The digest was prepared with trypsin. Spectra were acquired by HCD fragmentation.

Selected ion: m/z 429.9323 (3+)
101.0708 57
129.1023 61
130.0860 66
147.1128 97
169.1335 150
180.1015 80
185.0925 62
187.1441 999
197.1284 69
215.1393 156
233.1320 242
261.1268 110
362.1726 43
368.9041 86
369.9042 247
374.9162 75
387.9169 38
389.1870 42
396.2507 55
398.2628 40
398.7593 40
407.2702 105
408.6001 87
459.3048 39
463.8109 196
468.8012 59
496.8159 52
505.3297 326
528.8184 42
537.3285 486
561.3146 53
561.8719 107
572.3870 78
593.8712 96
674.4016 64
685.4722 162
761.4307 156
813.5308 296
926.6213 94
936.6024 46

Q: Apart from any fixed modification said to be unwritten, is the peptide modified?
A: Affirmative: oxidation on M3.

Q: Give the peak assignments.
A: 147.1128 y1+ | 459.3048 y4+ | 572.3870 y5+ | 685.4722 y6+ | 813.5308 y7+ | 407.2702 y7++ | 926.6213 y8+ | 463.8109 y8++ | 537.3285 y9++ | 593.8712 y10++ | 396.2507 y10+++ | 215.1393 b2+ | 362.1726 b3+ | 129.1023 y1-H2O+ | 130.0860 y1-NH3+ | 398.7593 y7-NH3++ | 505.3297 y9-CH4SO++ | 528.8184 y9-NH3++ | 561.8719 y10-CH4SO++ | 197.1284 b2-H2O+ | 187.1441 a2+ | 408.6001 precursor-CH4SO+++ | 233.1320 internal LM(+15.99)-CO | 261.1268 internal LM(+15.99) | 389.1870 internal M(+15.99)IQ | 101.0708 immonium Q

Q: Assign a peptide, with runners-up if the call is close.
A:
1) TLM(+15.99)IQLLRGVK	99%